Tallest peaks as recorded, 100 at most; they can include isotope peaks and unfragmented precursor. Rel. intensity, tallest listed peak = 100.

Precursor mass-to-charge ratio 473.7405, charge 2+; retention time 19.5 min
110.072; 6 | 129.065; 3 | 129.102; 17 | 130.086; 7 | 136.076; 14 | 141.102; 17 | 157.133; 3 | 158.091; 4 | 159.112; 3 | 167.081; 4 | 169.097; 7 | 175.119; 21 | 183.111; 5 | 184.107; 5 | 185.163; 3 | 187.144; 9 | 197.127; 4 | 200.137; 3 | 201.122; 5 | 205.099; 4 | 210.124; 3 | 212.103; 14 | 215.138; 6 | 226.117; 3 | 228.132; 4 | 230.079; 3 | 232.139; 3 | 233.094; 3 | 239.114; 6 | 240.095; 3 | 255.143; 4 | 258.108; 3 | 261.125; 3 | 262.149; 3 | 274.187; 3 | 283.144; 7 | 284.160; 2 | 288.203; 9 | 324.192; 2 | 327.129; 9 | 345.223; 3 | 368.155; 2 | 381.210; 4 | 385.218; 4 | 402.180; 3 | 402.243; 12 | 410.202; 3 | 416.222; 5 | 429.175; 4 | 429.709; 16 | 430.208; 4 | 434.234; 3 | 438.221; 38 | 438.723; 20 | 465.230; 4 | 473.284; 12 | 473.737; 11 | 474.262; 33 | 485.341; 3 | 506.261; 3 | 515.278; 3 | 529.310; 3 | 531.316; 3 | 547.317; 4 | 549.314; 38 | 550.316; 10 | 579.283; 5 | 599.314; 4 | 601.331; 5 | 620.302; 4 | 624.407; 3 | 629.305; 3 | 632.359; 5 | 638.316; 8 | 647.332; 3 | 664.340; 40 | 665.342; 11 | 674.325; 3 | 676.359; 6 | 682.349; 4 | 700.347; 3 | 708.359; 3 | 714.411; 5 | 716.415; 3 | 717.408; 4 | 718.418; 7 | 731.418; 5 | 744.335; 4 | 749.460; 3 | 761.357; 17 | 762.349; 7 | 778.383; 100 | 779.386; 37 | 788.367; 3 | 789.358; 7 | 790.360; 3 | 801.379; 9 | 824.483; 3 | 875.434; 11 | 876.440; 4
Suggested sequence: APNDFNLR
P(correct): 99%
Monoisotopic mass: 945.4668 Da
Precursor mass error: -0.4 ppm
Cleavages seen: 7 of 7
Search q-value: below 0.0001
Precursor neutral mass: 945.466 Da
Stretches of unproven order: none
Annotated peaks: y6 = 778.383, y5 = 664.340, y4 = 549.314, y7 2+ = 438.221, y6 iso1 = 779.386, y1 = 175.119, y7 2+ iso1 = 438.723, y6-NH3 = 761.357, a2 = 141.102, y7-NH3 2+ = 429.709, int PN = 212.103, y3 = 402.243, y7 = 875.434, y5 iso1 = 665.342, precursor 2+ = 473.737, y4 iso1 = 550.316, int PND = 327.129, y2 = 288.203, b2 = 169.097, int PN-CO = 184.107, precursor-NH3 2+ = 465.230, y1-NH3 = 158.091, y7-NH3 2+ iso1 = 430.208, y3-NH3 = 385.218, y7 iso1 = 876.440, int NL = 228.132, a3 = 255.143, int NL-CO = 200.137, int ND = 230.079

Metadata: Proteolysis was carried out with trypsin. These are HCD spectra acquired on Orbitrap Fusion Lumos.